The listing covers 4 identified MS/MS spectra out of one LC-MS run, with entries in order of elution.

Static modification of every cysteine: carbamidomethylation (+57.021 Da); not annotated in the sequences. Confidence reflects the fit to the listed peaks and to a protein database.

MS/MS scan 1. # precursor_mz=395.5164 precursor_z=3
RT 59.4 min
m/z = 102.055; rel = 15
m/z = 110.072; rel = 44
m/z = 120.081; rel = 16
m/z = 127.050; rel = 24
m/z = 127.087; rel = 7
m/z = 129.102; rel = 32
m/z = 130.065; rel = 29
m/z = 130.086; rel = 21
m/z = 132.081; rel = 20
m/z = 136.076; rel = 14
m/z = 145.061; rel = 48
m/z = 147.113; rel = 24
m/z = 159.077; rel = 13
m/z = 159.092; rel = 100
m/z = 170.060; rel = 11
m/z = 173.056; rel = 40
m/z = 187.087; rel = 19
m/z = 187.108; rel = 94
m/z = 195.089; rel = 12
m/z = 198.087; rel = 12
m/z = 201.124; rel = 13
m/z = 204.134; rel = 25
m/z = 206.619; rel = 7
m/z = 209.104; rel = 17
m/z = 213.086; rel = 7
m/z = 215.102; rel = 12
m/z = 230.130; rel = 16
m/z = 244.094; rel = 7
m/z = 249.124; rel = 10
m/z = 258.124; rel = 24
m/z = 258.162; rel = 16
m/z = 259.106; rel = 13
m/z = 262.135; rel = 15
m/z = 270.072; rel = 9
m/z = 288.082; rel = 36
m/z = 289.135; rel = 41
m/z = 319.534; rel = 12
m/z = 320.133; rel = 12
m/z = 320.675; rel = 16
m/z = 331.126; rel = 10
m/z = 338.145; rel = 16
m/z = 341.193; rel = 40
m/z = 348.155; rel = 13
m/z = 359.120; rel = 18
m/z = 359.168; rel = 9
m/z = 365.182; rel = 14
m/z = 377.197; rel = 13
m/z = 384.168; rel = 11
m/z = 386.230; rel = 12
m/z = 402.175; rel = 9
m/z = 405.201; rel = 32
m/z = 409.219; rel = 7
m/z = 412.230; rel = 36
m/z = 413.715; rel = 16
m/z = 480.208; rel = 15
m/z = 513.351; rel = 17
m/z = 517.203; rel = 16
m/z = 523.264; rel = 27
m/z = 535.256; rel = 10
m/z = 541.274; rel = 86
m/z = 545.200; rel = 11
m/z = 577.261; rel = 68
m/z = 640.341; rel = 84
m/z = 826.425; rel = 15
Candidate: N[Deamidated]GDAWVEAHGK
Chance of being right: 0.99
Modified residues: deamidation on N1
Molecular formula: C51H73N15O18
Intensity explained: 68%
Observed mass: 1183.527 Da
Residues whose order the peaks leave open: none
Ion assignments: 102.055 [imm(E)]; 110.072 [imm(H)]; 129.102 [y1-H2O]; 130.086 [y1-NH3]; 145.061 [a2]; 147.113 [y1]; 159.092 [imm(W)]; 173.056 [b2]; 187.108 [y2-NH3]; 195.089 [int(HG)]; 204.134 [y2]; 206.619 [y4(2+)]; 209.104 [int(AH)]; 230.130 [int(AW-CO)]; 244.094 [int(GDA)]; 258.124 [int(AW)]; 262.135 [y5-H2O(2+)]; 270.072 [b3-H2O]; 288.082 [b3]; 320.133 [int(EAH-H2O)]; 320.675 [y6(2+)]; 331.126 [a4]; 338.145 [int(EAH)]; 341.193 [y3]; 359.120 [b4]; 405.201 [y7-NH3(2+)]; 412.230 [y4]; 413.715 [y7(2+)]; 517.203 [a5]; 523.264 [y5-H2O]; 535.256 [y10(2+)]; 541.274 [y5]; 545.200 [b5]; 640.341 [y6]; 826.425 [y7]

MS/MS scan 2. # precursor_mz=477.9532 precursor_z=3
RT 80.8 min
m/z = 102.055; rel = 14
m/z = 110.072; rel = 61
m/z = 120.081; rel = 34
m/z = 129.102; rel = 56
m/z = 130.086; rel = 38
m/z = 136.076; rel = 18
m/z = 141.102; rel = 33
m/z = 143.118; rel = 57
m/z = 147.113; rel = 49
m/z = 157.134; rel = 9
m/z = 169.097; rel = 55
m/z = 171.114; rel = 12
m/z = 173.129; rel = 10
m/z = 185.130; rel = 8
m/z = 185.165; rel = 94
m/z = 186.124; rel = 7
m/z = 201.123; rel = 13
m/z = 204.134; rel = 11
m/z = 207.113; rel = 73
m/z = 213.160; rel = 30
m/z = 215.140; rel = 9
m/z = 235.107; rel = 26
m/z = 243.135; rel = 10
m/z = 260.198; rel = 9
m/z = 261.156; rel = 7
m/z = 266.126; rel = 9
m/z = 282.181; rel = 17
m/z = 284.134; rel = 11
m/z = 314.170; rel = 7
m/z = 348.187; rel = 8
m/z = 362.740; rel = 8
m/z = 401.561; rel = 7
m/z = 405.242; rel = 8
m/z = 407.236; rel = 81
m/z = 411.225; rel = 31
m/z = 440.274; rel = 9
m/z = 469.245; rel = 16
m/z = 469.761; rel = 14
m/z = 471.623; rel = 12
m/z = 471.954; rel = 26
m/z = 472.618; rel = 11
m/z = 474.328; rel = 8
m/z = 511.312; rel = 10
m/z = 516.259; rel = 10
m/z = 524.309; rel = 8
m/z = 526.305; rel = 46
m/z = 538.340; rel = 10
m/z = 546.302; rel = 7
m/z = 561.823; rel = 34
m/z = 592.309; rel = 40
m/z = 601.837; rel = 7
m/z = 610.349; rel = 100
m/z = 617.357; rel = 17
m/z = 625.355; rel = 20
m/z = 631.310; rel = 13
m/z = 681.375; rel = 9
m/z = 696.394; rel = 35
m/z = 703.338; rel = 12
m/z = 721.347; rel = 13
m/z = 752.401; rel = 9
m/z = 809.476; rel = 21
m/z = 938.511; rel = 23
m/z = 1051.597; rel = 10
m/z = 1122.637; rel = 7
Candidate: IVPALEIANAHRK
Chance of being right: 0.99
Modified residues: none
Molecular formula: C64H110N20O17
Intensity explained: 66%
Observed mass: 1430.838 Da
Residues whose order the peaks leave open: I1-V2, H11-R12
Ion assignments: 102.055 [imm(E)]; 110.072 [imm(H)]; 129.102 [y1-H2O]; 130.086 [y1-NH3]; 141.102 [int(PA-CO)]; 147.113 [y1]; 157.134 [int(AL-CO)]; 169.097 [int(PA)]; 185.130 [int(AL)]; 185.165 [a2]; 213.160 [b2]; 215.140 [int(LE-CO)]; 243.135 [int(LE)]; 282.181 [int(PAL)]; 314.170 [int(ALE)]; 405.242 [y7(2+)]; 407.236 [y11(3+)]; 411.225 [int(PALE)]; 440.274 [y3]; 469.761 [y8(2+)]; 471.954 [p-H2O(3+)]; 511.312 [y4]; 524.309 [int(PALEI)]; 526.305 [y9(2+)]; 561.823 [y10(2+)]; 601.837 [y11-NH3(2+)]; 610.349 [y11(2+)]; 625.355 [y5]; 696.394 [y6]; 809.476 [y7]; 938.511 [y8]; 1051.597 [y9]; 1122.637 [y10]

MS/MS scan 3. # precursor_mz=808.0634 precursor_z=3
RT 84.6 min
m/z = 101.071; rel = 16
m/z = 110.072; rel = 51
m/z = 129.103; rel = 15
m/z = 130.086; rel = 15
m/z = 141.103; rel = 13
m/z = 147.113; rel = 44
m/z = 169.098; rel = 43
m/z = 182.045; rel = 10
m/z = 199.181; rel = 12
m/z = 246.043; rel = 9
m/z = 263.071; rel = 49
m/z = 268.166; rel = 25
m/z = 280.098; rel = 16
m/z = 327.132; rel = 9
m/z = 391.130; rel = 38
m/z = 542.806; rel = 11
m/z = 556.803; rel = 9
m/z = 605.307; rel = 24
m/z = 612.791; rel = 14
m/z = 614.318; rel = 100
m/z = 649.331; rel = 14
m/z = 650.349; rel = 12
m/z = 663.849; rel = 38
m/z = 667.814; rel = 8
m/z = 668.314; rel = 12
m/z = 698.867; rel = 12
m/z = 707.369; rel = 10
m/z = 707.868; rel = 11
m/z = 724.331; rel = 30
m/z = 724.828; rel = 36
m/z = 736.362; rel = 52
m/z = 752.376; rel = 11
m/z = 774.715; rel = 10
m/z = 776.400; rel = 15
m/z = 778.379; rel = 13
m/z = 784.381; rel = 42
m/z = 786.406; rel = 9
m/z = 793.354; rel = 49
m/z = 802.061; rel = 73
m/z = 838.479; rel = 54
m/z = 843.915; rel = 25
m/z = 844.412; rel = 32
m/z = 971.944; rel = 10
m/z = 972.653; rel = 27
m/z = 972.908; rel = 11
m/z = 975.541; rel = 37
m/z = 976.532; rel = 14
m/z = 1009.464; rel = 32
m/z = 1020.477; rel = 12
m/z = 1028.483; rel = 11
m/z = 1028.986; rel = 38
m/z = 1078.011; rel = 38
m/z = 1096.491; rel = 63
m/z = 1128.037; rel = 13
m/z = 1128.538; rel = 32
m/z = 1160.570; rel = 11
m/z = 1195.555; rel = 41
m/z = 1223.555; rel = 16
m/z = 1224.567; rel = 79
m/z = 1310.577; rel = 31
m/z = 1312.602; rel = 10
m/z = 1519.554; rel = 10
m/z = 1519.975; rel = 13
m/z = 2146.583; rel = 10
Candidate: APVVLSRDHHDVSGTDSPFRET
Chance of being right: 0.99
Modified residues: none
Molecular formula: C103H160N32O36
Intensity explained: 58%
Observed mass: 2421.168 Da
Residues whose order the peaks leave open: S6-D8, G14-T15, P18-T22
Ion assignments: 110.072 [imm(H)]; 141.103 [a2]; 169.098 [b2]; 268.166 [b3]; 556.803 [b10(2+)]; 605.307 [b11-H2O(2+)]; 614.318 [b11(2+)]; 649.331 [y5]; 663.849 [b12(2+)]; 707.369 [b13(2+)]; 707.868 [b13(2+) iso1]; 724.331 [y13(2+)]; 724.828 [y13(2+) iso1]; 736.362 [y6]; 784.381 [y21(3+)]; 786.406 [b15(2+)]; 802.061 [p-H2O(3+)]; 838.479 [b8]; 843.915 [b16(2+)]; 844.412 [b16(2+) iso1]; 971.944 [y17(2+)]; 975.541 [b9]; 1009.464 [y9]; 1028.483 [y18(2+)]; 1078.011 [y19(2+)]; 1096.491 [y10]; 1195.555 [y11]; 1310.577 [y12]

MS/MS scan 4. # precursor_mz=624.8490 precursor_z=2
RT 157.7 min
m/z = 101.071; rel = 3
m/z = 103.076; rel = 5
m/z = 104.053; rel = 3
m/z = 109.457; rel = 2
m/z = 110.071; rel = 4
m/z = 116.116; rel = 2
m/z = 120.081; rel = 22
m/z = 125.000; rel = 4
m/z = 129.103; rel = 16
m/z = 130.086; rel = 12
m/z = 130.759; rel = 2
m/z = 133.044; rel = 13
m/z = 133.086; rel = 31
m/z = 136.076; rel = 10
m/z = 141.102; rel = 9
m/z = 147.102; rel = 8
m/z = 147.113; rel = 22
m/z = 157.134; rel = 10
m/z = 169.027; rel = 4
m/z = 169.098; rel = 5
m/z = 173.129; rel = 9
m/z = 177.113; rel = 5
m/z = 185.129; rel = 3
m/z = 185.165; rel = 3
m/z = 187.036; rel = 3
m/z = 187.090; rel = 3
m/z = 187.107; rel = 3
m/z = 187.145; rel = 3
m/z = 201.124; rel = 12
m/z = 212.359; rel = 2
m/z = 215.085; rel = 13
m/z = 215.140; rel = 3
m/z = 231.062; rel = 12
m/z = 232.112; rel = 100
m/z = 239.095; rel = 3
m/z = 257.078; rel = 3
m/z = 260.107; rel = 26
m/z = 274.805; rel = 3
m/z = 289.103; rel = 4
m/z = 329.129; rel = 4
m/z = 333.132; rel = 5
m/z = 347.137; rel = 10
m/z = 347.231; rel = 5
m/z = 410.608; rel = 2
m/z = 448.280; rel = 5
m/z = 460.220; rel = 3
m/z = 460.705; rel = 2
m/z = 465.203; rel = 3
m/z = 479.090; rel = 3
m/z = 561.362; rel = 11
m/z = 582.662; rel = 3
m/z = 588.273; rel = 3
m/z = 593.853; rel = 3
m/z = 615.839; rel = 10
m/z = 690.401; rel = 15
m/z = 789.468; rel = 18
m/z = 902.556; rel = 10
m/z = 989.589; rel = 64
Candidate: CVSLVELTSLK
Chance of being right: 0.99
Modified residues: only the fixed ones
Molecular formula: C54H97N13O18S
Intensity explained: 65%
Observed mass: 1247.683 Da
Residues whose order the peaks leave open: C1-V2, S9-L10
Ion assignments: 129.103 [y1-H2O]; 130.086 [y1-NH3]; 133.044 [a1]; 147.113 [y1]; 169.098 [int(VS-H2O)]; 173.129 [int(SL-CO)]; 187.107 [int(VS)]; 187.145 [int(LT-CO)]; 201.124 [int(SL)]; 215.140 [int(LT)]; 232.112 [a2]; 260.107 [b2]; 329.129 [b3-H2O]; 347.137 [b3]; 347.231 [y3]; 448.280 [y4]; 460.220 [b4]; 561.362 [y5]; 615.839 [p-H2O(2+)]; 690.401 [y6]; 789.468 [y7]; 902.556 [y8]; 989.589 [y9]

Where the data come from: Organism(s): Homo sapiens. Sample details: method: Q Exactive, LC-MS/MS. The spectra were recorded with HCD fragmentation.